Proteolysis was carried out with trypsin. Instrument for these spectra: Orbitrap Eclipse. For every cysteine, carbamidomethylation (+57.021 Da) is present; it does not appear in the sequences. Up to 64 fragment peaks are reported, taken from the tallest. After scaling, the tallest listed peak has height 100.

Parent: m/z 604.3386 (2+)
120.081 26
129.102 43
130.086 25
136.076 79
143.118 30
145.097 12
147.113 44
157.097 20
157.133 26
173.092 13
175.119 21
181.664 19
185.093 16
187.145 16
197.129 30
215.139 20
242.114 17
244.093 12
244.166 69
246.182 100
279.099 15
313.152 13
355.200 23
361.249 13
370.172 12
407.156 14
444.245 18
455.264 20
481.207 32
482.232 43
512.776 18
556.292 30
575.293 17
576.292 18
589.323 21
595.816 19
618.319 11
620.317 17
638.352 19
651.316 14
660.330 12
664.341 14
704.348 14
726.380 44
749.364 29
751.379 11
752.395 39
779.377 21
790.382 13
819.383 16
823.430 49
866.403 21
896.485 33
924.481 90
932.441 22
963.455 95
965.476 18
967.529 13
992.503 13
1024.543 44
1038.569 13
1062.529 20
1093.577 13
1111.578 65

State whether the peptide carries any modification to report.
No, there is none to report.

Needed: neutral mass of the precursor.
A neutral mass of 1206.663 Da follows from (m/z − 1.00728) × 2.

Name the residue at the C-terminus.
Lysine, K.

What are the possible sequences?
GLITANGGYLTK
Certainty: secure, 99%
Could also be: n/a

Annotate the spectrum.
129.102  y1-H2O
130.086  y1-NH3
136.076  imm Y
143.118  a2
147.113  y1
361.249  y3
638.352  y6
752.395  y7
823.430  y8
924.481  y9

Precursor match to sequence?
Calculated m/z 604.3377 implies an error of +1.5 ppm.